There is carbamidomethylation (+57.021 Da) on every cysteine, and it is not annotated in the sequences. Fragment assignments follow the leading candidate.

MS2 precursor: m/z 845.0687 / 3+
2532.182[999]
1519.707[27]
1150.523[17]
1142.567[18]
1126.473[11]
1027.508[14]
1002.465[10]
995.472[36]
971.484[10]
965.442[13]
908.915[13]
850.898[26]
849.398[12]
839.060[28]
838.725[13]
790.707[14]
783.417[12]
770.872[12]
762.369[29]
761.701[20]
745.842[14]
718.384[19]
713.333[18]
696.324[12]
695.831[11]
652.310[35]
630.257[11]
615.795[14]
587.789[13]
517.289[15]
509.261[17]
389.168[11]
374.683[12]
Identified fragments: [(374.683, "b6^2+"), (587.789, "b10^2+"), (615.795, "y11^2+"), (652.310, "b11^2+"), (695.831, "b12^2+"), (718.384, "y7"), (761.701, "y20^3+"), (790.707, "y21^3+"), (839.060, "parent-H2O^3+"), (850.898, "b14^2+"), (965.442, "b16^2+"), (971.484, "y17^2+"), (1027.508, "b9-H2O"), (1150.523, "b20^2+"), (1519.707, "b13-H2O")]
Ranking:
1. YSHGFRSPIEESFYDNAADLSK: 85%
Modified residues: none
Formula: C113H161N29O38
Calculated mass: 2532.1557 Da
Matched intensity: 18%
Bond coverage: 11 of 21
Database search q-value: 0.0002
Source protein: TonB-dependent receptor (BKM63_07250, A0A1J7BVF0)
Precursor neutral mass: 2532.184 Da

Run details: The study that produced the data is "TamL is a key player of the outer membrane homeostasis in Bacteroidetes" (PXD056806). The origin of the sample is Flavobacterium johnsoniae. Sample conditions: medium: CYE medium. Digested with trypsin. For these measurements the instrument was timsTOF Pro.